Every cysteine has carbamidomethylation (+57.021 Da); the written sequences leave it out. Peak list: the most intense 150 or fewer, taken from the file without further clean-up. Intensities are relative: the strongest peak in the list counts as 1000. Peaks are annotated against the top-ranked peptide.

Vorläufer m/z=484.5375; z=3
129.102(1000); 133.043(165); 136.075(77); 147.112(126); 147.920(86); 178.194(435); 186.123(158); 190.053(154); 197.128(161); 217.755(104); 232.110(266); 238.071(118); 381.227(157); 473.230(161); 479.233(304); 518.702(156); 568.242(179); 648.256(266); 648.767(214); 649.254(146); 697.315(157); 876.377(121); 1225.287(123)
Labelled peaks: y1 = 147.11, y7 = 876.38, y8(2+) = 518.70, y9(2+) = 568.24, y10(2+) = 648.26, a2 = 129.10, C(cam) immonium = 133.04
Peptide call: GVCVCGKCSCHK
Conf.: fairly confident
Elemental formula: C55H94N20O18S4 | Calculated monoisotopic mass: 1450.5938 Da | Mass error: -2.1 ppm | Explained intensity: 42% | Bond coverage: 5 of 11 | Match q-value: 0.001 | Order not shown by the fragments: G1-V2, G6-H11

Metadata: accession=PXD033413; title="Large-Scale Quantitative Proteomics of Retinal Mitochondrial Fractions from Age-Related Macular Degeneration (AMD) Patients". The material is from Homo sapiens. Sample details: material: retinal pigment epithelium, organelle-enriched fraction; clinical group: early AMD (Minnesota Grading System stage 2). Protease used: trypsin. Analysis was carried out on Orbitrap Fusion Lumos.